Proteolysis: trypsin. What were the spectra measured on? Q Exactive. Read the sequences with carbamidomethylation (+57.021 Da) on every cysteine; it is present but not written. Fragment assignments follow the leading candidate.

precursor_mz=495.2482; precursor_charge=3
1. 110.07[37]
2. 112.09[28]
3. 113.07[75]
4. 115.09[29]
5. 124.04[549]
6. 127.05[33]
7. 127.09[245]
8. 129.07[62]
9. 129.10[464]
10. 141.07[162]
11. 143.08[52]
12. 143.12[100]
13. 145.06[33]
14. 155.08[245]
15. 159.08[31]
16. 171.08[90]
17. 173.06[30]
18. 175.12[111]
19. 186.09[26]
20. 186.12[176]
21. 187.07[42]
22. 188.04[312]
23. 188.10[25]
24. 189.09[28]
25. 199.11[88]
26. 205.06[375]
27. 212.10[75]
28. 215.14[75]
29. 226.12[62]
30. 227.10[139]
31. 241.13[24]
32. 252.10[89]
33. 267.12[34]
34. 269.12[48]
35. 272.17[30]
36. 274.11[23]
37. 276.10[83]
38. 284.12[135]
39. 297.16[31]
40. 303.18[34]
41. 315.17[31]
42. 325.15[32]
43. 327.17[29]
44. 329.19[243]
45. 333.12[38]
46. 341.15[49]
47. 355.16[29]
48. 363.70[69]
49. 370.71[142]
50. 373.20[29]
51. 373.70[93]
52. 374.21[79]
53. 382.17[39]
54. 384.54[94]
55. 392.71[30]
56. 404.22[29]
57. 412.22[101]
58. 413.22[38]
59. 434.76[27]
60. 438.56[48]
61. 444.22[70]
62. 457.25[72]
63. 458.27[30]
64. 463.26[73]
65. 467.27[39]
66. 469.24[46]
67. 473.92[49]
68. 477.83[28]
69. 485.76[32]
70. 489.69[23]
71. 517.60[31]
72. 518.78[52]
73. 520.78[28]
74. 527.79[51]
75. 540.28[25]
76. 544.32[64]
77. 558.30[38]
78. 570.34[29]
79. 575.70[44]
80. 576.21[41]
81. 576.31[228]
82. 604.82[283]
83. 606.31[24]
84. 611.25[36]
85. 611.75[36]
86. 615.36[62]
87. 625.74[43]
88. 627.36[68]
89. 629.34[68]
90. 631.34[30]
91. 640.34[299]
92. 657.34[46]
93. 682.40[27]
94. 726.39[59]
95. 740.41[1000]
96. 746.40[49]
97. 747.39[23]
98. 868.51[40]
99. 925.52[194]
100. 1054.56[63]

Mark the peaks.
175.12 y1 +R, 272.17 y2 +P, 329.19 y3 +G, 457.25 y4 +Q, 570.34 y5 +L, 627.36 y6 +G, 740.41 y7 +P[+15.9949], 370.71 y7^2, 868.51 y8 +K, 434.76 y8^2, 925.52 y9 +G, 463.26 y9^2, 1054.56 y10 +E, 527.79 y10^2, 576.31 y11^2 +P, 604.82 y12^2 +G, 640.34 y13^2 +A, 205.06 b2 +GM[+15.9949], 276.10 b3 +A, 333.12 b4 +G, 518.78 y10-18^2, 631.34 y13-18^2, 141.07 b2-64, 212.10 b3-64, 269.12 b4-64, 473.92 precursor-64^3, 226.12 internal AGP, 284.12 internal GPE, 341.15 internal GPEG, 355.16 internal AGPE, 469.24 internal P[+15.9949]GLQG, 112.09 R-17 immonium

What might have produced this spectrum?
GM[+15.9949]AGPEGKP[+15.9949]GLQGPR 90%

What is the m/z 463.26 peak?
What appears at m/z 463.26 is y9^2, namely the last 9 residues (GKPGLQGPR), charge 2+.

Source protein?
Collagen alpha-1(VII) chain (COL7A1, Q02388), residues 2159 to 2173.

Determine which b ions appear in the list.
b2, b3 and b4.